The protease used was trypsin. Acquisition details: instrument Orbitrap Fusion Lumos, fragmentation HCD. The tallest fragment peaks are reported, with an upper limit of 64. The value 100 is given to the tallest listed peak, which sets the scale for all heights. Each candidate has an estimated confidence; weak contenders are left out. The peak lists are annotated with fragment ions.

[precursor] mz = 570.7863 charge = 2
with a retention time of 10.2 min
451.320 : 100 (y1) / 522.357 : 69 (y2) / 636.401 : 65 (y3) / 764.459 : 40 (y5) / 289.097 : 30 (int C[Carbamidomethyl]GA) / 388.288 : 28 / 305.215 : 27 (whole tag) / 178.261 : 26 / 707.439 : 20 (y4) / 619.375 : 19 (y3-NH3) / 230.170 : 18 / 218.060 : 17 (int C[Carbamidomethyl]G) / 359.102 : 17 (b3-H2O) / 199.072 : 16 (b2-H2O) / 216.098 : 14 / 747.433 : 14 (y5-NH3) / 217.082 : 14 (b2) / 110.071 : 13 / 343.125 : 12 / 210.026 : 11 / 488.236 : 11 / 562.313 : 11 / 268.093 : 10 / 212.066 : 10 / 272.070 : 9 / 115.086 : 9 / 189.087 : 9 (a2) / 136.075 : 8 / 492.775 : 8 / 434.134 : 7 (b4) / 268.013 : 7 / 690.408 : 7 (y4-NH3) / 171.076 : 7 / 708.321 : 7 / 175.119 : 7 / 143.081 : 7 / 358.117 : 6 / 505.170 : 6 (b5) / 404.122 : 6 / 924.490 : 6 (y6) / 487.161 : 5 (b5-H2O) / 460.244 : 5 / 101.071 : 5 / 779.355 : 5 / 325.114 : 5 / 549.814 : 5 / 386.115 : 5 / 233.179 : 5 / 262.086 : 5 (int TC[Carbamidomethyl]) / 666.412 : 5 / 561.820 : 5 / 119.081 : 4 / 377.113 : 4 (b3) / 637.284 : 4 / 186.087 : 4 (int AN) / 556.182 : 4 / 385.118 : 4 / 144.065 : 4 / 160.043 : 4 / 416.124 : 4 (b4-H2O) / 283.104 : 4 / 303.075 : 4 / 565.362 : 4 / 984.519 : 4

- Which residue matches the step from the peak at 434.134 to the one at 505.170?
  The gap is 71.036, which matches alanine (A), residue mass 71.037.

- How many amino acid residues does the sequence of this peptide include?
  It contains 8 residues.

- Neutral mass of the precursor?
  In daltons, 1139.558, from (m/z − 1.00728) × 2.

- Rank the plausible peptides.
  DTC[Carbamidomethyl]GANAK[TMTpro]
Est. probability: 0.99
Close rivals: none close

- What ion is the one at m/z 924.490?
  What appears at m/z 924.490 is y6, namely the last 6 residues (CGANAK), charge 1+.

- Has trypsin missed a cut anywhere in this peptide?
  It has none.

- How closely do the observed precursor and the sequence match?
  The expected m/z is 570.7856, making the error +1.3 ppm.